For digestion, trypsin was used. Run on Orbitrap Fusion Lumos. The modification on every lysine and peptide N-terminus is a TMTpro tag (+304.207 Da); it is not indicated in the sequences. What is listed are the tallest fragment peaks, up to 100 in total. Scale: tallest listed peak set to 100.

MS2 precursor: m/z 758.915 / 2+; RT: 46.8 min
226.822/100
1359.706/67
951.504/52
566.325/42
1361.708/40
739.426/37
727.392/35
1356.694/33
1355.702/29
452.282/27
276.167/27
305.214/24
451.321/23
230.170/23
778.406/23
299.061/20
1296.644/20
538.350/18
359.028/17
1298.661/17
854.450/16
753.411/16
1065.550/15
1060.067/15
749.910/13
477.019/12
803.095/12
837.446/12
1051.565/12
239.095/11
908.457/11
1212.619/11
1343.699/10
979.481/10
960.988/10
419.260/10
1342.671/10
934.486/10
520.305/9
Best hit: FNPN[Deamidated]SNSK [99%]
Mods: deamidation on N4
Calculated monoisotopic mass: 1515.8179 Da
Bond coverage: 6 of 7
From protein: 3-oxoacyl-(Acyl carrier protein) reductase (fabG, Q6MR20)
Position in protein: 130-137
Species: Bdellovibrio bacteriovorus
Observed mass: 1515.815 Da
Stretches of unproven order: S5-N6
Fragment ions:
* 305.214 = whole tag
* 451.321 = y1+
* 452.282 = b1+
* 538.350 = y2+
* 566.325 = b2+
* 739.426 = y4+
* 749.910 = parent-H2O++
* 778.406 = b4+
* 854.450 = y5+
* 934.486 = y6-NH3+
* 951.504 = y6+
* 979.481 = b6+
* 1065.550 = y7+